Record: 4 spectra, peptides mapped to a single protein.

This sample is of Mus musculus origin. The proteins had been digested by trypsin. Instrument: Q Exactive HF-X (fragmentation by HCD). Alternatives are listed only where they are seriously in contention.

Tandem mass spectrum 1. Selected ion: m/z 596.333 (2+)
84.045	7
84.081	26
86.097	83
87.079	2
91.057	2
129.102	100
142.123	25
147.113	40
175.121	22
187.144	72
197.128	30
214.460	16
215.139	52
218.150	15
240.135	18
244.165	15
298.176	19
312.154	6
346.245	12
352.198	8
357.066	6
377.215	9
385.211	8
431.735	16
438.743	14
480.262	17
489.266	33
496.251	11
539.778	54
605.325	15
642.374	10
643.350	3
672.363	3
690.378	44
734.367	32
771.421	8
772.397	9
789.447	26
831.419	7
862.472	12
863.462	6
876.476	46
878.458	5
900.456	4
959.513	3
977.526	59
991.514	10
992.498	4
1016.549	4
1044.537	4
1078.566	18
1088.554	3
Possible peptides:
1) LTTSVDTQKAK (prob. 0.99)
Peaks accounted for:
84.045	7	Imm-Q-NH3
84.081	26	Imm-K-NH3
86.097	83	Imm-L/I
87.079	2	?
91.057	2	?
129.102	100	y1-H2O
142.123	25	?
147.113	40	y1
175.121	22	?
187.144	72	a2
197.128	30	b2-H2O
214.460	16	?
215.139	52	b2
218.150	15	y2
240.135	18	?
244.165	15	?
298.176	19	b3-H2O
312.154	6	?
346.245	12	y3
352.198	8	?
357.066	6	?
377.215	9	?
385.211	8	b4-H2O
431.735	16	?
438.743	14	y8 2+
480.262	17	y9-H2O 2+
489.266	33	y9 2+
496.251	11	?
539.778	54	?
605.325	15	?
642.374	10	?
643.350	3	?
672.363	3	y6-H2O
690.378	44	y6
734.367	32	?
771.421	8	?
772.397	9	?
789.447	26	y7
831.419	7	?
862.472	12	?
863.462	6	?
876.476	46	y8
878.458	5	?
900.456	4	?
959.513	3	y9-H2O
977.526	59	y9
991.514	10	?
992.498	4	?
1016.549	4	?
1044.537	4	?
1078.566	18	y10
1088.554	3	?

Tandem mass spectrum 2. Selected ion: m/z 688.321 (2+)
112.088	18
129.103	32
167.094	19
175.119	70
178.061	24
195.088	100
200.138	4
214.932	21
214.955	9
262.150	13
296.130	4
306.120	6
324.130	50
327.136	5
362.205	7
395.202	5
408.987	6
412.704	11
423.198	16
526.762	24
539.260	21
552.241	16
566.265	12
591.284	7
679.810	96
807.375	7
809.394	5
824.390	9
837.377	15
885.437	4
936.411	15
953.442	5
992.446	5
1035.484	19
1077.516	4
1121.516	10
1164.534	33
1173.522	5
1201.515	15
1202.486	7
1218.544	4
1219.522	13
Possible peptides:
1) GHEVERENYSR (prob. 0.99)
Peaks accounted for:
112.088	18	Imm-R-NH3
129.103	32	?
167.094	19	a2
175.119	70	y1
178.061	24	?
195.088	100	b2
200.138	4	?
214.932	21	?
214.955	9	?
262.150	13	y2
296.130	4	a3
306.120	6	b3-H2O
324.130	50	b3
327.136	5	?
362.205	7	?
395.202	5	a4
408.987	6	?
412.704	11	y6 2+
423.198	16	b4
526.762	24	y8 2+
539.260	21	y4
552.241	16	b5
566.265	12	?
591.284	7	y9 2+
679.810	96	p-NH3 2+
807.375	7	y6-NH3
809.394	5	a7
824.390	9	y6
837.377	15	b7
885.437	4	?
936.411	15	y7-NH3
953.442	5	y7
992.446	5	?
1035.484	19	y8-NH3
1077.516	4	?
1121.516	10	?
1164.534	33	y9-NH3
1173.522	5	a10
1201.515	15	b10
1202.486	7	?
1218.544	4	?
1219.522	13	?

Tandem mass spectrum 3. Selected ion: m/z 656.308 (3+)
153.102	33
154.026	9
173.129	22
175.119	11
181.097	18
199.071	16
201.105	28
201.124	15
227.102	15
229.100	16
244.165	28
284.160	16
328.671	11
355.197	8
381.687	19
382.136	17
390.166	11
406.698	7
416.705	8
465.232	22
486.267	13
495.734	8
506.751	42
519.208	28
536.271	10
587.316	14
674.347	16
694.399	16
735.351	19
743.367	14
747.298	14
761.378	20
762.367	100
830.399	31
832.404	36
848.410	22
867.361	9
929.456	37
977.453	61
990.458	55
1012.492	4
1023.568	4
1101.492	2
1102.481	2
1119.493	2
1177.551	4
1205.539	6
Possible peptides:
1) RVTETSSSEPMPEYEPK (prob. 0.99)
Peaks accounted for:
153.102	33	?
154.026	9	?
173.129	22	internal-VT-CO
175.119	11	?
181.097	18	?
199.071	16	?
201.105	28	internal-PM-CO
201.124	15	internal-VT
227.102	15	internal-EP
229.100	16	internal-PM
244.165	28	y2
284.160	16	?
328.671	11	b6-H2O 2+
355.197	8	y3-H2O
381.687	19	y6 2+
382.136	17	?
390.166	11	internal-PEY
406.698	7	?
416.705	8	?
465.232	22	?
486.267	13	b4
495.734	8	y8 2+
506.751	42	?
519.208	28	internal-PEYE
536.271	10	y4
587.316	14	b5
674.347	16	b6
694.399	16	?
735.351	19	?
743.367	14	b7-H2O
747.298	14	internal-PMPEYE
761.378	20	b7
762.367	100	y6
830.399	31	b8-H2O
832.404	36	?
848.410	22	b8
867.361	9	?
929.456	37	?
977.453	61	b9
990.458	55	y8
1012.492	4	?
1023.568	4	?
1101.492	2	y9-H2O
1102.481	2	y9-NH3
1119.493	2	y9
1177.551	4	a11
1205.539	6	b11

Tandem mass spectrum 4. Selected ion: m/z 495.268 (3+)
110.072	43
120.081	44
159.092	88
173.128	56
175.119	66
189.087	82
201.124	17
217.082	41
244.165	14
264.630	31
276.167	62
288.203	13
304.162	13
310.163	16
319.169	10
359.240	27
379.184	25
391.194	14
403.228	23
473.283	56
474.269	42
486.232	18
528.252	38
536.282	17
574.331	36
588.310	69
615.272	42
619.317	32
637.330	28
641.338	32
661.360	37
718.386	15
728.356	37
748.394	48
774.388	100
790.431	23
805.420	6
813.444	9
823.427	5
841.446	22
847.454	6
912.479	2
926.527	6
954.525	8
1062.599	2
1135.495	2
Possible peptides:
1) SPTHLTVSSTNALR (prob. 0.99)
Peaks accounted for:
110.072	43	Imm-H
120.081	44	?
159.092	88	?
173.128	56	?
175.119	66	y1
189.087	82	?
201.124	17	?
217.082	41	?
244.165	14	?
264.630	31	?
276.167	62	?
288.203	13	y2
304.162	13	?
310.163	16	b6-H2O 2+
319.169	10	b6 2+
359.240	27	y3
379.184	25	?
391.194	14	?
403.228	23	?
473.283	56	y4
474.269	42	?
486.232	18	?
528.252	38	?
536.282	17	b5
574.331	36	y5
588.310	69	?
615.272	42	?
619.317	32	b6-H2O
637.330	28	b6
641.338	32	?
661.360	37	y6
718.386	15	b7-H2O
728.356	37	?
748.394	48	y7
774.388	100	?
790.431	23	?
805.420	6	b8-H2O
813.444	9	?
823.427	5	b8
841.446	22	?
847.454	6	?
912.479	2	?
926.527	6	?
954.525	8	?
1062.599	2	?
1135.495	2	?
Probable co-eluting peptide: SEWNAVER (2+), giving 217.082: b2, 304.162: y2, 403.228: y3, 474.269: y4, 588.310: y5, 774.388: y6

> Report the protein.
Probable JmjC domain-containing histone demethylation protein 2C (Jmjd1c, Q69ZK6).